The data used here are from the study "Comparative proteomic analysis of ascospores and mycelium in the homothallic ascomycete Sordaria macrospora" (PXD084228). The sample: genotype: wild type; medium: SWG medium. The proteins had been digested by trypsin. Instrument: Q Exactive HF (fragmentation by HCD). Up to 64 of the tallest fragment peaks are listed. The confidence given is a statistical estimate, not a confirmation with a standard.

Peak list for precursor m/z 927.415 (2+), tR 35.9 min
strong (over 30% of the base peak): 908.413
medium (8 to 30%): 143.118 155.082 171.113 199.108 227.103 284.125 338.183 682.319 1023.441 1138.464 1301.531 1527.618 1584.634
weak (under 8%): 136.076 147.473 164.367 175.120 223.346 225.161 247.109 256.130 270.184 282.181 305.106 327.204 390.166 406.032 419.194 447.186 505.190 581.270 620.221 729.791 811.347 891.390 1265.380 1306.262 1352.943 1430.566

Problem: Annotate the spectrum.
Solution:
m/z 175.120: y1
m/z 338.183: y2
m/z 581.270: y4
m/z 682.319: y5
m/z 811.347: y6
m/z 908.413: y7
m/z 1023.441: y8
m/z 1138.464: y9
m/z 1301.531: y10
m/z 1430.566: y11
m/z 1527.618: y12
m/z 1584.634: y13
m/z 171.113: b2
m/z 270.184: b3
m/z 327.204: b4
m/z 891.390: y7-NH3
m/z 143.118: a2
m/z 155.082: int GP
m/z 199.108: int PE-CO
m/z 227.103: int PE
m/z 284.125: int GPE
m/z 390.166: int PEY
m/z 447.186: int GPEY
m/z 620.221: int PEYDD
m/z 136.076: imm. Y

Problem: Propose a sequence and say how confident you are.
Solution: GLVGPEYDDPETNEYR 99%

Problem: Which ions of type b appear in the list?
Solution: b2, b3 and b4.

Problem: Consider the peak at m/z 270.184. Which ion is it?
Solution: The peak at m/z 270.184 is assigned to b3, which represents the first 3 residues (GLV), charge 1+.

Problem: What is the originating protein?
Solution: Transcription elongation factor Spt6 (SMACR_06525, A0A8S8ZCZ9), residues 790 to 805.

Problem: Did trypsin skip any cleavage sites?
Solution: The peptide contains none.